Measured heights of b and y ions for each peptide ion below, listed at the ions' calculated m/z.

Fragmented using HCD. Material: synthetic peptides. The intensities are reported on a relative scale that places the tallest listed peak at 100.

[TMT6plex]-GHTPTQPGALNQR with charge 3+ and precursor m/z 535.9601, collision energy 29
175.12 2 y1
263.15 4 b3^2+
303.18 1 y2
311.68 1 b4^2+
362.20 14 b5^2+
378.21 47 y7^2+
417.22 41 y3
424.25 10 b2
426.23 31 b6^2+
442.24 1 y8^2+
474.76 1 b7^2+
503.27 2 b8^2+
525.30 29 b3
538.79 3 b9^2+
541.29 9 y10^2+
591.81 2 y11^2+
601.34 5 y5
658.36 14 y6
723.40 8 b5
755.42 100 y7
851.46 14 b6
883.47 6 y8
984.52 3 y9
1081.57 2 y10

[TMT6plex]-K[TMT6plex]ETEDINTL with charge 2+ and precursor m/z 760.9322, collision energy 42
132.10 2 y1
233.15 4 y2
473.78 7 b4^2+
531.30 100 b5^2+
587.43 3 b1
587.84 6 b6^2+
644.86 9 b7^2+
716.47 2 b2
946.56 1 b4
1061.59 9 b5

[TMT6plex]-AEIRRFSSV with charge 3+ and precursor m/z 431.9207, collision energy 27
118.09 3 y1
205.12 2 y2
301.21 2 b1
428.27 2 b5^2+
430.25 51 b2
432.76 100 y7^2+

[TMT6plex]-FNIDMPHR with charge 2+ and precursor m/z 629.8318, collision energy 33
175.12 47 y1
312.18 2 y2
377.24 8 b1
409.23 10 y3
491.28 9 b2
540.27 100 y4
542.78 3 b7^2+
604.37 8 b3
655.30 2 y5
719.39 97 b4
850.43 28 b5
882.43 12 y7
1084.54 14 b7

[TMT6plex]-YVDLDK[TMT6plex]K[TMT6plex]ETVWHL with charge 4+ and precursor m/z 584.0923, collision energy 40
132.10 5 y1
269.16 52 y2
393.23 17 b1
455.24 7 y3
492.30 10 b2
517.32 12 b7^3+
560.34 36 b8^3+
594.02 100 b9^3+
607.33 43 b3
627.04 78 b10^3+
689.07 23 b11^3+
720.41 7 b4
835.44 23 b5
840.00 7 b8^2+
890.53 7 b9^2+
940.06 8 b10^2+

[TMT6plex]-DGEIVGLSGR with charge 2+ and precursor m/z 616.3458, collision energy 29
175.12 40 y1
232.14 11 y2
319.17 11 y3
345.20 78 b1
402.22 5 b2
432.26 8 y4
489.28 28 y5
531.26 64 b3
588.35 32 y6
644.35 57 b4
701.43 62 y7
743.41 62 b5
800.44 71 b6
830.47 4 y8
887.49 100 y9
913.52 59 b7
1000.55 21 b8
1057.57 30 b9

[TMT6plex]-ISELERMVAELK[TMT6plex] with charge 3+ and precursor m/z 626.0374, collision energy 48
343.25 60 b1
376.28 96 y1
430.29 30 b2
460.28 2 y6^2+
479.28 22 b6^2+
489.36 56 y2
538.33 10 y7^2+
544.80 4 b7^2+
559.33 100 b3
594.34 6 b8^2+
618.40 23 y3
629.85 4 b9^2+
659.39 5 y9^2+
672.41 52 b4
689.44 41 y4
694.38 9 b10^2+
750.92 2 b11^2+
767.43 7 y11^2+
788.51 17 y5
801.46 29 b5
919.55 14 y6
1088.60 2 b7
1187.67 2 b8

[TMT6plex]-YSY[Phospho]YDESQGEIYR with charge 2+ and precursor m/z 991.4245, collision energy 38
175.12 80 y1
338.18 28 y2
393.23 74 b1
451.27 44 y3
480.27 40 b2
580.31 7 y4
637.33 31 y5
723.30 16 b3
765.39 14 y6
852.42 48 y7
886.36 19 b4
981.46 100 y8
1001.39 72 b5
1096.49 17 y9
1130.43 31 b6
1217.46 8 b7
1259.55 18 y10
1345.52 6 b8
1402.54 6 b9
1502.58 6 y11
1531.58 17 b10
1589.62 17 y12
1807.73 9 b12

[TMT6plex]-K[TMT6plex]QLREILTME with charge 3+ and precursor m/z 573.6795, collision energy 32
148.06 44 y1
279.10 38 y2
294.22 7 b1^2+
358.25 3 b2^2+
380.15 5 y3
414.79 2 b3^2+
492.84 5 b4^2+
557.36 10 b5^2+
587.43 3 b1
613.90 27 b6^2+
670.44 51 b7^2+
720.97 100 b8^2+
786.49 20 b9^2+

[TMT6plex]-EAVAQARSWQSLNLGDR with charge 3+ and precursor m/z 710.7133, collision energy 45
175.12 100 y1
290.15 4 y2
344.19 3 y6^2+
347.17 12 y3
359.21 38 b1
430.25 57 b2
460.25 10 y4
478.28 6 b7^2+
521.80 4 b8^2+
529.32 60 b3
574.29 9 y5
600.36 35 b4
614.84 5 b9^2+
666.34 1 y11^2+
678.86 8 b10^2+
687.38 6 y6
722.38 9 b11^2+
728.41 18 b5
774.41 13 y7
778.92 2 b12^2+
799.45 6 b6
835.94 3 b13^2+
886.46 5 y16^2+
902.47 8 y8
978.51 1 b16^2+
1088.55 4 y9
1175.58 7 y10